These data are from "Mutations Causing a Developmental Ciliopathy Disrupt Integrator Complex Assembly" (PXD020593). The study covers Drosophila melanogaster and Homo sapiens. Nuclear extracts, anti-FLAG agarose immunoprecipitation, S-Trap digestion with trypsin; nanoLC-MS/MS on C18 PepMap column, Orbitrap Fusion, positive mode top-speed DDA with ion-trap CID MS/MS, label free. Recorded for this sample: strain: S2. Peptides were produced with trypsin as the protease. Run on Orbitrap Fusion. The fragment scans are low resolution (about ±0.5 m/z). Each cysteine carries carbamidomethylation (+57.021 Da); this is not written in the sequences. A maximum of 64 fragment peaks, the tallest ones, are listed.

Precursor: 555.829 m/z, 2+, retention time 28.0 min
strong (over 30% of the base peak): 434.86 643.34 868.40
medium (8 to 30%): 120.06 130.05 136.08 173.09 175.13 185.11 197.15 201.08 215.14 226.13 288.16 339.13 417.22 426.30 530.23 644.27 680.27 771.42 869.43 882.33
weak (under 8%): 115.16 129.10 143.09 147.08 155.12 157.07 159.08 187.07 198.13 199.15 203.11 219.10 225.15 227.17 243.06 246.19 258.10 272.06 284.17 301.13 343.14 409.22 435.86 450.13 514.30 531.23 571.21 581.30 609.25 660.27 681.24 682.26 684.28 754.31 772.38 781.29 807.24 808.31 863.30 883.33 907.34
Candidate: ELPQLLELR - 0.99
Modifications: none
Molecular formula: C50H87N13O15
Monoisotopic mass: 1109.6445 Da
Bond coverage: 7 of 8
Protein match: LD23158p (Dmel\CG2247, Q9VYW5)
Precursor neutral mass: 1109.643 Da
Matched peaks: y1-H2O = 157.07, y1 = 175.13, a2 = 215.14, b2-H2O = 225.15, b2 = 243.06, y2 = 288.16, y3 = 417.22, y7++ = 434.86, b4-H2O = 450.13, y4 = 530.23, y4 isotope = 531.23, b5 = 581.30, y5 = 643.34, y5 isotope = 644.27, y6-NH3 = 754.31, y6 = 771.42, y6 isotope = 772.38, y7 = 868.40, y7 isotope = 869.43